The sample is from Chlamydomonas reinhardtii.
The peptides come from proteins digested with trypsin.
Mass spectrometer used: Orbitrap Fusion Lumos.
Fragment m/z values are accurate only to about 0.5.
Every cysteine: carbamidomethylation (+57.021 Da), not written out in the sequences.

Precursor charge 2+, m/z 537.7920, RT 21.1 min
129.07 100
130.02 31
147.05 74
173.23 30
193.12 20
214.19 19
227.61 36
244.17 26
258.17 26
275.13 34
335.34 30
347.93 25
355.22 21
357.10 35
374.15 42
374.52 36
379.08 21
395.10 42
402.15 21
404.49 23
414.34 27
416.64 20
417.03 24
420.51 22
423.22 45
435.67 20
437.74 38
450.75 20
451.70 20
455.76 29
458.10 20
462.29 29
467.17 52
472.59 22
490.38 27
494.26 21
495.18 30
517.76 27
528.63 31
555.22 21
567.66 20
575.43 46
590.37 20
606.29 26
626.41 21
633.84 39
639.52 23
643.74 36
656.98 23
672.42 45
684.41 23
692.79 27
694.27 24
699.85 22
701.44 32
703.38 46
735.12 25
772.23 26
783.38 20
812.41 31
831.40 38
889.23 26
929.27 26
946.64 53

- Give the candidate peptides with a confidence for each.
  KDQISEVQK 99%

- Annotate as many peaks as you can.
  129.07 (y1-H2O) | 147.05 (y1) | 244.17 (b2) | 258.17 (y2-NH3) | 275.13 (y2) | 355.22 (b3-NH3) | 374.15 (y3) | 528.63 (p-H2O++) | 555.22 (b5-NH3) | 590.37 (y5) | 701.44 (b6) | 703.38 (y6) | 783.38 (b7-NH3) | 831.40 (y7) | 946.64 (y8)

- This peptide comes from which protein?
  Large ribosomal subunit protein eL24-related N-terminal domain-containing protein (CHLRE_09g391097v5, A0A2K3DE61), residues 87 to 95.